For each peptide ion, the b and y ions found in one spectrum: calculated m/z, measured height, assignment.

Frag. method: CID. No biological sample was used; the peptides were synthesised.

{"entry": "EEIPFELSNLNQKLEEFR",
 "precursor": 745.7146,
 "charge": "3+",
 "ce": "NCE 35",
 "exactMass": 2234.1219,
 "mz_array": [259.092,322.187,347.182,372.177,411.229,451.230,469.229,475.259,532.280,580.273,588.822,616.298,645.844,689.360,693.357,810.423,821.452,828.436,858.424,883.957,932.484,945.456,949.510,989.026,1031.012,1063.553,1172.583,1176.637],
 "intensity_array": [38,23,2,42,19,31,4,9,52,43,16,43,61,281,21,95,13,3,8,47,999,1,7,88,3,12,3,1],
 "ion": ["b2+","y2+","y5++","b3+","y6++","y3+","b4+","y7++","y8++","y4+","y9++","b5+","y10++","y11++","y5+","y13++","y6+","b14++","b7+","y14++","y15++","b8+","y7+","y16++","b17++","y8+","b10+","y9+"]}

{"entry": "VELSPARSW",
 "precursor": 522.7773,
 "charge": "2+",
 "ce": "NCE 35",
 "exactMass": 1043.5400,
 "mz_array": [205.097,229.118,260.137,292.129,308.664,342.202,352.180,377.216,408.722,420.732,429.234,448.230,473.243,519.267,597.324,616.320,703.352,753.425,816.436,840.457,945.479],
 "intensity_array": [41,615,1,77,110,254,9,4,150,19,451,23,41,2,19,999,683,94,956,67,20],
 "ion": ["y1+","b2+","y4++","y2+","y5++","b3+","y6++","b7++","y7++","b8++","b4+","y3+","y8++","y4+","b6+","y5+","y6+","b7+","y7+","b8+","y8+"]}

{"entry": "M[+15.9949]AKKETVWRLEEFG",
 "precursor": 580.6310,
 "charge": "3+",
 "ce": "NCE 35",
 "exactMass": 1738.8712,
 "mz_array": [174.091,219.080,223.108,238.138,302.660,347.175,352.150,353.184,402.718,475.270,481.193,495.758,518.267,568.790,573.808,594.277,604.312,630.350,633.312,694.871,697.359,705.360,750.378,759.393,761.407,796.925,804.428,832.927,936.457,990.508,1035.526,1136.573,1146.609,1265.616,1388.735],
 "intensity_array": [1,4,56,2,2,4,7,9,39,12,9,18,4,34,26,11,10,33,3,177,10,11,76,999,21,11,9,142,67,1,5,2,1,1,1],
 "ion": ["b3++","b2+","y2+","b4++","b5++","b3+","y3+","b6++","b7++","b4+","y4+","b8++","y8++","y9++","b9++","y5+","b5+","b10++","y10++","b11++","y11++","b6+","y6+","b12++","y12++","y13++","b7+","b13++","y7+","b8+","y8+","y9+","b9+","y10+","b11+"]}

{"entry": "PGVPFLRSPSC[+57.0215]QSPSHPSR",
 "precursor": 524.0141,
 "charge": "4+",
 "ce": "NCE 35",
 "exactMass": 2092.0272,
 "mz_array": [155.081,166.092,175.119,180.106,195.103,227.454,248.635,254.150,256.465,262.151,292.151,299.151,340.677,351.203,352.494,359.204,381.505,384.193,384.232,413.856,442.867,448.223,476.274,494.900,496.263,498.271,528.238,571.754,578.951,583.295,599.805,611.302,611.355,620.280,640.312,646.992,663.796,663.835,665.999,680.347,707.351,741.847,767.379,767.456,798.389,799.393,854.488,871.923,895.438,916.449,920.450,951.541,1038.573,1055.469,1142.501,1198.604],
 "intensity_array": [413,27,149,6,19,253,141,857,13,226,84,41,349,86,66,401,88,198,198,50,84,163,397,319,667,355,45,208,179,273,570,149,149,454,90,872,251,251,999,801,114,423,221,221,200,177,33,134,27,46,90,61,12,9,23,19],
 "ion": ["b2+","y4+++","y1+","y3++","y5+++","y6+++","y4++","b3+","y7+++","y2+","y5++","y8+++","y6++","b4+","y9+++","y3+","y10+++","y7++","b7++","y11+++","y12+++","y8++","b9++","y13+++","y4+","b5+","y9++","y10++","b16+++","y5+","b11++","b17+++","b6+","y11++","b18+++","y17+++","y12++","b12++","y18+++","y6+","b13++","y13++","y7+","b7+","y14++","b15++","b8+","y15++","y8+","b17++","y16++","b9+","b10+","y9+","y10+","b11+"]}

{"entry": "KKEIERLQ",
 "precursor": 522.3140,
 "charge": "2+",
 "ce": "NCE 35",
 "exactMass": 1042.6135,
 "mz_array": [147.076,250.166,257.197,260.160,273.156,386.240,392.737,394.219,416.262,449.279,458.267,499.324,545.304,628.366,658.388,784.468,787.431,897.552,915.526],
 "intensity_array": [34,4,19,139,4,49,49,55,465,732,413,213,79,74,82,182,547,999,143],
 "ion": ["y1+","b4++","b2+","y2+","y4++","b3+","b6++","y6++","y3+","b7++","y7++","b4+","y4+","b5+","y5+","b6+","y6+","b7+","y7+"]}

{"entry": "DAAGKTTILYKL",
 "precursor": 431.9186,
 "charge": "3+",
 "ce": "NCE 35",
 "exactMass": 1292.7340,
 "mz_array": [132.102,187.071,212.134,258.108,260.197,268.676,315.130,323.164,325.218,379.706,423.260,426.265,436.248,443.225,490.313,517.779,518.824,536.344,544.273,554.342,581.827,589.861,645.320,649.428,750.476,758.404,851.524,871.488,1034.552,1036.640],
 "intensity_array": [22,216,10,71,17,226,5,21,48,166,599,76,3,16,14,3,272,481,12,999,145,15,108,32,5,119,3,5,7,1],
 "ion": ["y1+","b2+","y3++","b3+","y2+","y4++","b4+","b7++","y5++","b8++","y3+","y7++","b9++","b5+","y8++","b10++","y9++","y4+","b6+","y10++","b11++","y11++","b7+","y5+","y6+","b8+","y7+","b9+","b10+","y9+"]}

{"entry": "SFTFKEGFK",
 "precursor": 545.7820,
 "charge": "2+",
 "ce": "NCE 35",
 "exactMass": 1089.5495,
 "mz_array": [235.108,294.181,304.674,306.163,336.155,351.203,378.208,399.195,428.732,472.729,480.245,483.224,502.266,608.340,611.319,740.361,755.409,797.383,856.456,944.451,1003.525],
 "intensity_array": [167,22,6,2,117,188,24,9,999,11,182,17,159,273,18,122,525,24,928,96,5],
 "ion": ["b2+","y2+","y5++","b5++","b3+","y3+","y6++","b7++","y7++","b8++","y4+","b4+","y8++","y5+","b5+","b6+","y6+","b7+","y7+","b8+","y8+"]}

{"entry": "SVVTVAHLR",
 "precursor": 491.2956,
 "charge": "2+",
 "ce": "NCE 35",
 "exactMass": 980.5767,
 "mz_array": [175.119,187.108,248.653,286.176,288.203,298.187,347.698,348.711,387.224,398.245,404.240,425.262,447.780,486.292,496.299,557.329,595.367,694.388,696.415,795.484,807.472,894.552],
 "intensity_array": [44,164,11,79,87,46,1,174,72,999,1,217,34,1,209,17,276,45,531,306,41,1],
 "ion": ["y1+","b2+","y4++","b3+","y2+","y5++","b7++","y6++","b4+","y7++","b8++","y3+","y8++","b5+","y4+","b6+","y5+","b7+","y6+","y7+","b8+","y8+"]}

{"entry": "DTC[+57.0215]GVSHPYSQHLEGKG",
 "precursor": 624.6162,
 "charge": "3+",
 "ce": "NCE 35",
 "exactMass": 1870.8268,
 "mz_array": [204.134,217.082,252.145,261.156,320.674,377.113,379.150,384.704,390.198,428.220,434.134,503.282,509.208,533.202,552.724,558.278,640.341,670.323,685.283,719.857,741.825,748.368,757.293,768.400,806.346,828.383,854.346,855.432,878.907,898.905,1017.409,1018.495,1104.442,1115.548,1232.500,1252.607,1339.639],
 "intensity_array": [4,46,2,51,19,34,2,5,26,15,35,38,14,42,697,167,32,436,40,116,33,953,33,5,122,999,3,35,5,5,11,14,3,90,5,2,1],
 "ion": ["y2+","b2+","y5++","y3+","y6++","b3+","b7++","y7++","y4+","y8++","b4+","y5+","b9++","b5+","b10++","y10++","y6+","y12++","b12++","y13++","b13++","y14++","b7+","y7+","b14++","y15++","b8+","y8+","y16++","b16++","b9+","y9+","b10+","y10+","b11+","y11+","y12+"]}

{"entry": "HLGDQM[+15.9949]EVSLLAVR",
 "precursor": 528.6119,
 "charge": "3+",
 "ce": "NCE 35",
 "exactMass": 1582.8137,
 "mz_array": [173.116,175.119,212.103,229.658,251.150,274.187,276.132,286.200,329.716,345.224,349.650,379.250,414.171,423.199,443.771,458.309,463.705,507.221,517.289,551.257,563.763,571.393,581.318,620.306,655.824,658.425,667.343,698.293,705.358,757.493,827.335,886.536,926.404,1013.436,1033.571,1126.520,1310.641],
 "intensity_array": [16,53,2,15,9,252,11,33,85,620,93,50,368,31,20,719,559,493,81,74,477,217,12,999,651,845,10,34,205,114,244,39,65,32,1,32,1],
 "ion": ["y3++","y1+","b4++","y4++","b2+","y2+","b5++","y5++","y6++","y3+","b6++","y7++","b7++","b4+","y8++","y4+","b8++","b9++","y9++","b5+","b10++","y5+","y10++","b11++","b12++","y6+","y12++","b6+","b13++","y7+","b7+","y8+","b8+","b9+","y9+","b10+","b12+"]}

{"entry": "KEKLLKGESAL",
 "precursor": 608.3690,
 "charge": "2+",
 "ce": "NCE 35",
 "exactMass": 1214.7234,
 "mz_array": [203.139,258.145,290.171,359.211,370.755,386.240,399.266,415.753,419.214,463.787,476.235,479.800,499.324,507.303,542.822,544.322,604.330,612.408,717.414,740.503,797.524,830.498,926.567,958.593,1013.599,1084.636,1087.636],
 "intensity_array": [17,58,33,2,11,79,14,2,5,74,59,40,144,155,999,127,9,70,224,228,23,186,95,232,18,17,194],
 "ion": ["y2+","b2+","y3+","y7++","b6++","b3+","b7++","y8++","y4+","b8++","y5+","y9++","b4+","b9++","b10++","y10++","y6+","b5+","y7+","b6+","b7+","y8+","b8+","y9+","b9+","b10+","y10+"]}